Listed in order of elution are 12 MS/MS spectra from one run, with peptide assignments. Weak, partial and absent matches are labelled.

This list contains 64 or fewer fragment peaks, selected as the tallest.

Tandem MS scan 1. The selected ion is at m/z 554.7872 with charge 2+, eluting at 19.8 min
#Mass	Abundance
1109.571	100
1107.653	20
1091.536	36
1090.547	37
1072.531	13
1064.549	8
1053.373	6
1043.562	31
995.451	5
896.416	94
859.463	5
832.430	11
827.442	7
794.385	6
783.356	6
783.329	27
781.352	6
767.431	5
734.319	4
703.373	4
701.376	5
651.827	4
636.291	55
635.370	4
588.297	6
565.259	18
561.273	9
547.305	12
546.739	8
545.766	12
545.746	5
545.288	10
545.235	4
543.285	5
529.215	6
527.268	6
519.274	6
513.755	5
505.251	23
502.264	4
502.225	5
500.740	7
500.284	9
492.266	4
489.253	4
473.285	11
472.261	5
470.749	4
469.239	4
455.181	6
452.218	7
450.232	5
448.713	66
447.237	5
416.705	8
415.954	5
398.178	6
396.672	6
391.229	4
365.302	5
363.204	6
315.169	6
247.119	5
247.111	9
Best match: VLLM(+15.99)ADSTSR
Confidence: 99%
Chemical formula: C45H81N13O17S
Matched intensity: 36%
Bond coverage: 7 of 9
Precursor neutral mass: 1107.560 Da
Peak assignments:
* 896.416 = y8
* 448.713 = y8^2
* 636.291 = y6
* 783.329 = y7
* 505.251 = y9^2
* 565.259 = y5
* 473.285 = b4
* 363.204 = y3
* 450.232 = y4

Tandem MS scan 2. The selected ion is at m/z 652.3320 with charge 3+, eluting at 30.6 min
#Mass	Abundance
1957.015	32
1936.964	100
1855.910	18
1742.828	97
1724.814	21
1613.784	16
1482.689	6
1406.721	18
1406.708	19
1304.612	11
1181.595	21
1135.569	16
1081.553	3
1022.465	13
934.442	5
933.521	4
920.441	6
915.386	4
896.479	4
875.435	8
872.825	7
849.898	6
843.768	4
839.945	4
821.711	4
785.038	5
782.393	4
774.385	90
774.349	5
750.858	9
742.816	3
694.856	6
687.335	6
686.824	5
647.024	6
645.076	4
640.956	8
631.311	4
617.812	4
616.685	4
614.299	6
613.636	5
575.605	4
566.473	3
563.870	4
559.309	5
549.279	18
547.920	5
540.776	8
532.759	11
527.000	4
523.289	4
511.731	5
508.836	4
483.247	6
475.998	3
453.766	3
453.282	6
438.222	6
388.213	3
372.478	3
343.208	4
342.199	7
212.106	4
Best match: VIEIQHNVM(+15.99)TPQPYNR
Confidence: 99%
Chemical formula: C85H135N25O26S
Matched intensity: 51%
Bond coverage: 9 of 15
Precursor neutral mass: 1953.974 Da
Peak assignments:
* 1742.828 = y14
* 774.385 = y6
* 1181.595 = b10
* 1724.814 = y14-H2O
* 1406.708 = b12
* 1855.910 = y15
* 549.279 = y4
* 1613.784 = y13
* 1022.465 = y8
* 750.858 = y12^2
* 540.776 = b9^2
* 875.435 = y7
* 342.199 = b3
* 1482.689 = y12-H2O
* 694.856 = b12-H2O^2
* 438.222 = y7^2
* 686.824 = y11^2
* 933.521 = b8
* 631.311 = b11-NH3^2

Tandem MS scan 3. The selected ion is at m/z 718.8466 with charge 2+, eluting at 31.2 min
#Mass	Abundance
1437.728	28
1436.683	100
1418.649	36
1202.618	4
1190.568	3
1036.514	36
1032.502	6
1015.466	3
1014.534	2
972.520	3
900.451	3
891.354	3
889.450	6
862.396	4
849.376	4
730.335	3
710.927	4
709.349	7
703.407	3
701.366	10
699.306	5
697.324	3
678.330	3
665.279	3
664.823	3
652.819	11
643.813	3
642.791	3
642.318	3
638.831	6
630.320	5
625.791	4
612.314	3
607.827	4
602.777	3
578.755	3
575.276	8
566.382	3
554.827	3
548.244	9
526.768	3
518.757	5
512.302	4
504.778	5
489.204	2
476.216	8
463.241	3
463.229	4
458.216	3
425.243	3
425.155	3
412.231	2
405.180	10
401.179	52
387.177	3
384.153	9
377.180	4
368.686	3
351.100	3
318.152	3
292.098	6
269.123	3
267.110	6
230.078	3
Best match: SM(+15.99)GIAVKGEFPGNN
Confidence: 99%
Chemical formula: C61H97N17O21S
Matched intensity: 59%
Bond coverage: 9 of 13
Precursor neutral mass: 1435.679 Da
Peak assignments:
* 1436.683 = precursor
* 401.179 = y4
* 1036.514 = b10
* 652.819 = b13^2
* 405.180 = b4
* 384.153 = y4-NH3
* 548.244 = y5
* 575.276 = b6
* 476.216 = b5
* 1032.502 = y10
* 292.098 = b3
* 889.450 = b9
* 518.757 = b10^2
* 862.396 = y8
* 1202.618 = y12
* 1190.568 = b12
* 387.177 = b4-H2O
* 230.078 = y2-NH3
* 269.123 = PGN internal
* 458.216 = b5-H2O
* 1015.466 = y10-NH3
* 643.813 = b13-H2O^2
* 972.520 = b10-CH4SO

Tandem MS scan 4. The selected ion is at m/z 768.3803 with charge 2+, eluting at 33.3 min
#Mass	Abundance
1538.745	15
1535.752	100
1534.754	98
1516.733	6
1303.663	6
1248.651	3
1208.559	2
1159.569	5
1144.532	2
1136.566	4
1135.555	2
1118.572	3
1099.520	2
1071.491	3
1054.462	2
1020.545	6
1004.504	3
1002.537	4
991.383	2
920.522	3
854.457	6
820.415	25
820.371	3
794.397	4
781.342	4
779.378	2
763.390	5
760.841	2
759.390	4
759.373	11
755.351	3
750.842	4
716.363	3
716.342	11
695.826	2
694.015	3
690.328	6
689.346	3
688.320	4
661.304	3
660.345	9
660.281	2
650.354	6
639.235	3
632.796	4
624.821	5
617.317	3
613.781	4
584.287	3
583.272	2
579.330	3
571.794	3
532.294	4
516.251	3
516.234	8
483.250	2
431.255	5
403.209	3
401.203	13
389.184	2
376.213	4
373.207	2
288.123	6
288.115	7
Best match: TDALDSLGNTTAATGK
Confidence: 90%
Chemical formula: C62H106N18O27
Matched intensity: 46%
Bond coverage: 7 of 15
Precursor neutral mass: 1534.746 Da
Peak assignments:
* 1535.752 = precursor
* 820.415 = y9
* 401.203 = b4
* 716.342 = b7
* 759.373 = precursor-H2O^2
* 660.345 = y14^2
* 516.234 = b5
* 288.115 = b3
* 1020.545 = y11
* 763.390 = y8
* 624.821 = y13^2
* 1002.537 = y11-H2O
* 376.213 = y4
* 1248.651 = y13
* 1071.491 = b11-H2O
* 755.351 = b8-H2O
* 373.207 = a4
* 1135.555 = y12

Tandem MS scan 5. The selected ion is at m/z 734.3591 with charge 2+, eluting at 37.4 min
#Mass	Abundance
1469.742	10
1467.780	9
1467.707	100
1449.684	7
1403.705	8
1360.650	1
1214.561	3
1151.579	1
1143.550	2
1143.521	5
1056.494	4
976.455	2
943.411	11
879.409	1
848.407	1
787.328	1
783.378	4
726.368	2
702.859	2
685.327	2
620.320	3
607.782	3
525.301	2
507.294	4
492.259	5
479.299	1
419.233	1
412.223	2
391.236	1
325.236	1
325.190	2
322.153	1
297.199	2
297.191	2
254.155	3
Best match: GPVASIC(+57.02)YQGLM(+15.99)R
Confidence: 99%
Chemical formula: C62H102N18O19S2
Matched intensity: 76%
Bond coverage: 8 of 12
Precursor neutral mass: 1466.704 Da
Peak assignments:
* 1467.707 = precursor
* 943.411 = y7
* 492.259 = y4
* 1143.521 = y9
* 1056.494 = y8
* 507.294 = b6-H2O
* 783.378 = y6
* 1214.561 = y10
* 620.320 = y5
* 254.155 = b3
* 607.782 = y10^2
* 685.327 = b7
* 297.191 = a4
* 525.301 = b6
* 325.190 = b4
* 412.223 = b5
* 976.455 = b9
* 848.407 = b8
* 879.409 = y7-CH4SO
* 322.153 = y2

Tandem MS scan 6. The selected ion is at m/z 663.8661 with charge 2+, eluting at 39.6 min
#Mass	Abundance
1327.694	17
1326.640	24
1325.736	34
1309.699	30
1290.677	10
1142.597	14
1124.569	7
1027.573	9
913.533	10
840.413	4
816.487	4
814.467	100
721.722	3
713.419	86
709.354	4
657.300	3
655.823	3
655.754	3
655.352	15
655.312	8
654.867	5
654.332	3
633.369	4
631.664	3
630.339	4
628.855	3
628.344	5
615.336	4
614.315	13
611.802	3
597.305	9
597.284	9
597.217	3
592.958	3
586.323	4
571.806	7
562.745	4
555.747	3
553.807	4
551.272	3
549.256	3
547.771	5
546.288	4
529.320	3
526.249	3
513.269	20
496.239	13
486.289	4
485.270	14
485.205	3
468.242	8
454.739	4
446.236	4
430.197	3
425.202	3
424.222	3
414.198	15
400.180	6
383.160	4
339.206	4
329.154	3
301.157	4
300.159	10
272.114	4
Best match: ALDNVTPQIEVK
Confidence: 99%
Chemical formula: C58H99N15O20
Matched intensity: 57%
Bond coverage: 6 of 11
Precursor neutral mass: 1325.718 Da
Peak assignments:
* 814.467 = y7
* 713.419 = y6
* 513.269 = b5
* 414.198 = b4
* 655.352 = precursor-NH3^2
* 485.270 = a5
* 1142.597 = y10
* 614.315 = b6
* 496.239 = b5-NH3
* 913.533 = y8
* 300.159 = b3
* 1027.573 = y9
* 597.284 = b6-NH3
* 468.242 = PQIE internal
* 571.806 = y10^2
* 654.867 = precursor-H2O^2
* 628.344 = y11^2
* 586.323 = a6

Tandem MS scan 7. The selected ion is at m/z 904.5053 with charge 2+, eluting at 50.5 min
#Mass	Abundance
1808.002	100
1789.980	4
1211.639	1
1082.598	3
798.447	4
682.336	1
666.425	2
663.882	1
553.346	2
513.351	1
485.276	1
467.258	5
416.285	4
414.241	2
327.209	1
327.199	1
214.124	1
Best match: NVISALQSGGNTIHGVLK
Confidence: 90%
Chemical formula: C78H134N24O25
Matched intensity: 89%
Bond coverage: 7 of 17
Precursor neutral mass: 1806.996 Da
Peak assignments:
* 1808.002 = precursor
* 467.258 = b5-H2O
* 416.285 = y4
* 1082.598 = y11
* 553.346 = y5
* 666.425 = y6
* 414.241 = b4
* 327.199 = b3
* 485.276 = b5

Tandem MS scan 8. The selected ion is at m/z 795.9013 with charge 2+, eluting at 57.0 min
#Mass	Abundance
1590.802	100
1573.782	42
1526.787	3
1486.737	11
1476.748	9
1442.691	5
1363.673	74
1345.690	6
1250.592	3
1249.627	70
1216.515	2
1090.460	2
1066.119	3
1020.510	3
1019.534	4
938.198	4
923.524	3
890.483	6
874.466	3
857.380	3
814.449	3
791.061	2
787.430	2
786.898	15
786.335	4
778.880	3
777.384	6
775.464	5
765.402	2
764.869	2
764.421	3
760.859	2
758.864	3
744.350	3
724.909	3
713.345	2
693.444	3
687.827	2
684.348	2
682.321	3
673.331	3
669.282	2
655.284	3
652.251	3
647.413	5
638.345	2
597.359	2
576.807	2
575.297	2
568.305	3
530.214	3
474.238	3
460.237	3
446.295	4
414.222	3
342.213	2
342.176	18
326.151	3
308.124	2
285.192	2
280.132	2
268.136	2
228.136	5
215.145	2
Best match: NLNPDDFETVSVLK
Confidence: 90%
Chemical formula: C70H111N17O25
Matched intensity: 61%
Bond coverage: 5 of 13
Precursor neutral mass: 1589.788 Da
Peak assignments:
* 1590.802 = precursor
* 1363.673 = y12
* 1249.627 = y11
* 342.176 = b3
* 786.898 = precursor-H2O^2
* 1476.748 = y13
* 228.136 = b2
* 446.295 = y4
* 1019.534 = y9-H2O
* 673.331 = y12-H2O^2
* 652.251 = b6-NH3
* 669.282 = b6

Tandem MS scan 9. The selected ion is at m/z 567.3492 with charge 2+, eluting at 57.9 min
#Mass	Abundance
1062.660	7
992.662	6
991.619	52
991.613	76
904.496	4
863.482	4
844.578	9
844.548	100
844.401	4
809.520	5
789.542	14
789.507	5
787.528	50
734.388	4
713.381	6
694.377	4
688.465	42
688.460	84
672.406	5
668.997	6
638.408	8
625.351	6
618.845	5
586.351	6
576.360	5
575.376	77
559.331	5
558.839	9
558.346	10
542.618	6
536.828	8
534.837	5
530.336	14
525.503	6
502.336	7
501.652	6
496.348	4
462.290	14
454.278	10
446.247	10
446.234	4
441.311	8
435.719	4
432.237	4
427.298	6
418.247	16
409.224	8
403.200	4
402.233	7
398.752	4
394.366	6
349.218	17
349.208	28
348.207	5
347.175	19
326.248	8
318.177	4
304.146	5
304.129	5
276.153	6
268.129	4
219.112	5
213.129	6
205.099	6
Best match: AAFGVILITTK
Confidence: 99%
Chemical formula: C54H92N12O14
Matched intensity: 55%
Bond coverage: 8 of 10
Precursor neutral mass: 1132.684 Da
Peak assignments:
* 844.548 = y8
* 688.460 = y6
* 575.376 = y5
* 991.619 = y9
* 787.528 = y7
* 349.208 = y3
* 347.175 = b4
* 418.247 = a5
* 462.290 = y4
* 558.346 = precursor-H2O^2
* 558.839 = precursor-NH3^2
* 1062.660 = y10
* 205.099 = FG internal
* 219.112 = AF internal
* 559.331 = b6
* 672.406 = b7
* 446.234 = b5

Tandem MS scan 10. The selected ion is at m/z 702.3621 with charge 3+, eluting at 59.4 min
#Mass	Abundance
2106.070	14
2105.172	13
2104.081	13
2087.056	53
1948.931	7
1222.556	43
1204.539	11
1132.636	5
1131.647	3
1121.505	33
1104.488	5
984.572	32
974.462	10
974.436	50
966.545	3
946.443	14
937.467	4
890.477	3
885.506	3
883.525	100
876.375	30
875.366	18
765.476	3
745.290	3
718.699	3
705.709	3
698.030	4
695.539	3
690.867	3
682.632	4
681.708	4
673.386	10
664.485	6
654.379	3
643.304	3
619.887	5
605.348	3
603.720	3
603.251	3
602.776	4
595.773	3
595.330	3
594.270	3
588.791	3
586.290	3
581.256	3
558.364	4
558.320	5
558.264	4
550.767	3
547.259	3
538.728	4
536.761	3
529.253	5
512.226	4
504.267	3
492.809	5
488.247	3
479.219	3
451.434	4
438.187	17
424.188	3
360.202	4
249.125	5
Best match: M(+15.99)NVRDNEVFTPIDLINAK
Confidence: 90%
Chemical formula: C91H149N25O30S
Matched intensity: 55%
Bond coverage: 6 of 17
Precursor neutral mass: 2104.064 Da
Peak assignments:
* 883.525 = y8
* 974.436 = b8
* 1222.556 = b10
* 1121.505 = b9
* 984.572 = y9
* 875.366 = b7
* 438.187 = b7^2
* 946.443 = a8
* 1204.539 = b10-H2O
* 673.386 = y6
* 1104.488 = b9-NH3
* 249.125 = FT internal
* 558.364 = y5
* 602.776 = b10-H2O^2
* 1131.647 = y10

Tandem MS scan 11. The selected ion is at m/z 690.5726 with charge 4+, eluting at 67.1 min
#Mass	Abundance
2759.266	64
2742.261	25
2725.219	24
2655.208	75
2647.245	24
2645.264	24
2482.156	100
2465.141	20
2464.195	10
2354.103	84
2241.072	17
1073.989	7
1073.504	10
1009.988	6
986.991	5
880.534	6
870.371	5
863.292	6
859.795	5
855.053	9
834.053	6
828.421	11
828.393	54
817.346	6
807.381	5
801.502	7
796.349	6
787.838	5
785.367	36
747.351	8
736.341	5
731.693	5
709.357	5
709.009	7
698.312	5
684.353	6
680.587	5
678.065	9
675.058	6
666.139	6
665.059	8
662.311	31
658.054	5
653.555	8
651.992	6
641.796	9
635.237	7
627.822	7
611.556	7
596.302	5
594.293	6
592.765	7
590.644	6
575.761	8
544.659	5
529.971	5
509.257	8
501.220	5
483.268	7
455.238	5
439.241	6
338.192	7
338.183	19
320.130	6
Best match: NYQNDGDSVYRLFYDTIKGGDYR
Confidence: 90%
Chemical formula: C122H175N33O41
Matched intensity: 43%
Bond coverage: 9 of 22
Precursor neutral mass: 2758.261 Da
Peak assignments:
* 2482.156 = y21
* 2354.103 = y20
* 2759.266 = precursor
* 785.367 = y20^3
* 2645.264 = y22
* 2465.141 = y21-NH3
* 338.183 = y2
* 2464.195 = y21-H2O
* 747.351 = y19^3
* 635.237 = b5
* 709.009 = y18^3
* 594.293 = y10^2
* 455.238 = y8^2
* 731.693 = b18^3

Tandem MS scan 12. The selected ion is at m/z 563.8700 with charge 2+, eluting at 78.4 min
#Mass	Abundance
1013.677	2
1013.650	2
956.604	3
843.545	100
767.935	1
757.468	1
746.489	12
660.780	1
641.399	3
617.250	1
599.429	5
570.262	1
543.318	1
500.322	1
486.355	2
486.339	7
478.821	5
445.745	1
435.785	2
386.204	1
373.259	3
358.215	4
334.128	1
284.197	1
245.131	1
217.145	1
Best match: unidentified
Precursor neutral mass: 1125.725 Da

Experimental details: The proteins had been digested by trypsin. Recorded on timsTOF Pro.